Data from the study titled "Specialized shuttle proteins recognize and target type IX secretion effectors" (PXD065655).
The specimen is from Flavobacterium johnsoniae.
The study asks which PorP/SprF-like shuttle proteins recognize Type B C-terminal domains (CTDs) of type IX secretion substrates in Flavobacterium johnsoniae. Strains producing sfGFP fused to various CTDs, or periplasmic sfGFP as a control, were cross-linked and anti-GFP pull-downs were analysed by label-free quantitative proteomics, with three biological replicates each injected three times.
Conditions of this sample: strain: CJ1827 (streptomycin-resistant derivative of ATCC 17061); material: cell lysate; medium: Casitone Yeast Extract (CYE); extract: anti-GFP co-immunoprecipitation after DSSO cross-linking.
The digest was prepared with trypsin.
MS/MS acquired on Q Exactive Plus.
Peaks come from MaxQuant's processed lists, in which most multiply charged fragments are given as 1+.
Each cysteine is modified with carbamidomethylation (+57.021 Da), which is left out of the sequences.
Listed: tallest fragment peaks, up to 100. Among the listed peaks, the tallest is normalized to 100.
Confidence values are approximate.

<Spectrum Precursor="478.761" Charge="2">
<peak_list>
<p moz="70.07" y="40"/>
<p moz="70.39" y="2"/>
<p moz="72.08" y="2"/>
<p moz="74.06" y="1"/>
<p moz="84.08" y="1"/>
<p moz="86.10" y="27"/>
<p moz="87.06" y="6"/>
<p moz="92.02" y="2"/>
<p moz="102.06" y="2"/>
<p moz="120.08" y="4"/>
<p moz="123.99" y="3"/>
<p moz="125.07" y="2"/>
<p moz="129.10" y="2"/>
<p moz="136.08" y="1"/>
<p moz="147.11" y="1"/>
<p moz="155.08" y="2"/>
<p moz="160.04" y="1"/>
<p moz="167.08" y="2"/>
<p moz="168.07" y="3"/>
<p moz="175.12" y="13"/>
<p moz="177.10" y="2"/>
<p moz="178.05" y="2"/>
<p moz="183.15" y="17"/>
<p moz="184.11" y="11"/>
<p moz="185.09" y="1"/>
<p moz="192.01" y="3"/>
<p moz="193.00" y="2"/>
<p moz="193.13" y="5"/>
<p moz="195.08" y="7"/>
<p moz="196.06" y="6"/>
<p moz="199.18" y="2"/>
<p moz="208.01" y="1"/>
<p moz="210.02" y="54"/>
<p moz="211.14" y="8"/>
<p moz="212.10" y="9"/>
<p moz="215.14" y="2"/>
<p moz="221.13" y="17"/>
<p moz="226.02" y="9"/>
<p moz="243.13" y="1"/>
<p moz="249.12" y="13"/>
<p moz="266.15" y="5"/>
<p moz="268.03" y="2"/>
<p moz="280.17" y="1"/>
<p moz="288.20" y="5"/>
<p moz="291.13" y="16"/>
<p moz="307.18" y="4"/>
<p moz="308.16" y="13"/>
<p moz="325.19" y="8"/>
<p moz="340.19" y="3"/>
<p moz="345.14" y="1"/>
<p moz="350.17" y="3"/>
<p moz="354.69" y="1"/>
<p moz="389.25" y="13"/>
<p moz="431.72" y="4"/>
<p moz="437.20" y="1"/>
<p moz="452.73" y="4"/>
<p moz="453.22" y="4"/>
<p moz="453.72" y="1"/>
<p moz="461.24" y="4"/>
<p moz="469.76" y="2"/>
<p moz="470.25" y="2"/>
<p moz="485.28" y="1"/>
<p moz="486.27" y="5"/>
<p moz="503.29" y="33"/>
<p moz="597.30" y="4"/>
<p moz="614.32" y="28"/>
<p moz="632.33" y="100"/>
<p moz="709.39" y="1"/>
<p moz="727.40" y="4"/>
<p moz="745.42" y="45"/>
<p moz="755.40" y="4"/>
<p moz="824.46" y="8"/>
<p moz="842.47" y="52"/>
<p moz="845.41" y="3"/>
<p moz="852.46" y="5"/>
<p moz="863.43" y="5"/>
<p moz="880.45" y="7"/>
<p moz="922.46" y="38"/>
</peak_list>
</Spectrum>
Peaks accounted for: 175.12: y1 +R; 288.20: y2 +L; 389.25: y3 +T; 503.29: y4 +N; 632.33: y5 +E; 745.42: y6 +L; 842.47: y7 +P; 212.10: b2 +NP; 325.19: b3 +L; 485.28: y4-H2O; 486.27: y4-NH3; 614.32: y5-H2O; 727.40: y6-H2O; 824.46: y7-H2O; 195.08: b2-NH3; 307.18: b3-H2O; 308.16: b3-NH3; 437.20: b4-NH3; 87.06: a1; 184.11: a2; 469.76: precursor-H2O^2+; 183.15: PL-CO internal; 211.14: PL internal; 215.14: TL internal; 243.13: LE internal; 340.19: PLE internal; 345.14: ENT internal; 70.07: imm(P); 74.06: imm(T); 86.10: imm(L/I); 102.06: imm(E); 470.25: precursor-H2O^2+ isotope
Match: NPLENTLR (0.99)
Theoretical neutral mass: 955.5087 Da
Matched intensity: 65%
Residues whose order the peaks leave open: none